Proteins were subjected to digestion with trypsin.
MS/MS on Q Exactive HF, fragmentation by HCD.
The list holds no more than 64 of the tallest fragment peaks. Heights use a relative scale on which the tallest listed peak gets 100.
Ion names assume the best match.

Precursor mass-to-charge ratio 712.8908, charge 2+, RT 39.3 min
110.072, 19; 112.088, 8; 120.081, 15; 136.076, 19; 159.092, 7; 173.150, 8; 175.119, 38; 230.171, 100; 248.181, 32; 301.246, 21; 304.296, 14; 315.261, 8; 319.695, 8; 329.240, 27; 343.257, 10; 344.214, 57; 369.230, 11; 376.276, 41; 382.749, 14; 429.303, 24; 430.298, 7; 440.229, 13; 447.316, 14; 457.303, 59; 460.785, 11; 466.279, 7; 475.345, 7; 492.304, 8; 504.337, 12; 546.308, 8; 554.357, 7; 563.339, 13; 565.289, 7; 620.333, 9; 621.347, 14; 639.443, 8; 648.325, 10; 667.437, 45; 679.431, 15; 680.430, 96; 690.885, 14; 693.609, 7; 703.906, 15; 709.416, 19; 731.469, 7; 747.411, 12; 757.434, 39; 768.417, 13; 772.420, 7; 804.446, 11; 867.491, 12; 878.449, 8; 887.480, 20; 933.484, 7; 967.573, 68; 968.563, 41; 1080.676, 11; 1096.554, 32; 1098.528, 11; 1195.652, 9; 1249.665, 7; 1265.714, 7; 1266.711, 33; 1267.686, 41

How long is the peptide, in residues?
A total of 11 residues.

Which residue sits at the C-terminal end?
Arginine, written R.

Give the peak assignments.
175.119 = y1, 804.446 = y8, 933.484 = y9, 1096.554 = y10, 329.240 = b1, 492.304 = b2, 621.347 = b3, 768.417 = b4, 867.491 = b5, 440.229 = y5-NH3, 301.246 = a1, 112.088 = imm(R-NH3), 120.081 = imm(F), 136.076 = imm(Y), 230.171 = whole tag

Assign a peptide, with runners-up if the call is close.
[TMT6plex]-VYEFVTPGGAR, probability 99%

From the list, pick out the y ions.
y1, y8, y9 and y10.

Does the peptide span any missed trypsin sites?
Zero.